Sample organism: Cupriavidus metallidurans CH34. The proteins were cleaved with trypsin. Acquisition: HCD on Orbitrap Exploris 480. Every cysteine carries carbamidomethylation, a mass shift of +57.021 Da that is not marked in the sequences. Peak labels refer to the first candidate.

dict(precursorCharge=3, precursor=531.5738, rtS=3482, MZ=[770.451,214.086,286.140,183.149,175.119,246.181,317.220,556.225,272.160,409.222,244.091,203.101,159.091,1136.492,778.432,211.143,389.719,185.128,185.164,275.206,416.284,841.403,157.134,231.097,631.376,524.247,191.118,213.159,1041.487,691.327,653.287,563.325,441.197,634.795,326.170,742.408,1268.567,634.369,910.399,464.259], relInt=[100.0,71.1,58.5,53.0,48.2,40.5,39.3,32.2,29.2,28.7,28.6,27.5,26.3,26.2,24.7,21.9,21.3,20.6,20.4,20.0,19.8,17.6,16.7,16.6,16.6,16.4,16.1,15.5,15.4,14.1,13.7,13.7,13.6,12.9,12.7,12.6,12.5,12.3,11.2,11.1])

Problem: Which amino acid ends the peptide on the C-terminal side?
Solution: Arginine [R].

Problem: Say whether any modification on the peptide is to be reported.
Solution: Yes, the following: deamidation on Q9.

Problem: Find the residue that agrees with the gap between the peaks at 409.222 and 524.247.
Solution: Gap 115.025: aspartate (D), residue mass 115.027.

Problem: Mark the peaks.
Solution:
mz,ion
159.091,immonium W
175.119,y1
191.118,a2
409.222,y3
524.247,y4
653.287,y5
910.399,y7
1136.492,y9

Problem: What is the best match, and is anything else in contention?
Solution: FATHPEWAQ(deam)DYAR
Assignment confidence: 99%

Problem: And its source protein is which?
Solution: Uncharacterized protein (Rmet_2632, Q1LK17), residues 72 to 84.

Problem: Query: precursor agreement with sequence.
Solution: Theory gives m/z 531.5758; the error is then -3.8 ppm.

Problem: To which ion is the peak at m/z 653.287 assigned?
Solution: m/z 653.287 represents y5, namely the last 5 residues (QDYAR), charge 1+.

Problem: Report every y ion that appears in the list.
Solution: y1, y3, y4, y5, y7 and y9.